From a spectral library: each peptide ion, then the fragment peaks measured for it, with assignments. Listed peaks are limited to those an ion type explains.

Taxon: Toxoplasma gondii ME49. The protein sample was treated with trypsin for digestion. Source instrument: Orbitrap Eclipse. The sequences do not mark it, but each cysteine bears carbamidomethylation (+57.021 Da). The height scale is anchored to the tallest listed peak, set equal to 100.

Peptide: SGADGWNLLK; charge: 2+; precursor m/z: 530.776
84.0804  21.3 = immonium K-17
86.0960  50.5 = immonium L/I
101.0703  14.7 = int(GA-28)
117.0654  27.9 = a2
129.0655  13.2 = int(GA)
129.1018  21.6 = y1-18
130.0859  17.1 = y1-17
145.0605  98.2 = b2
147.1125  36.6 = y1
159.0916  11.1 = immonium W
216.0976  28.9 = b3
228.1331  10.3 = int(NL)
260.1968  21.9 = y2
331.1261  11.0 = b4
358.1508  15.9 = int(GWN)
471.2338  11.2 = int(GWNL)
487.3241  23.6 = y4
673.4030  23.2 = y5
730.4239  74.4 = y6
845.4511  100.0 = y7
916.4906  32.7 = y8
973.5054  22.1 = y9
Conf.: 99%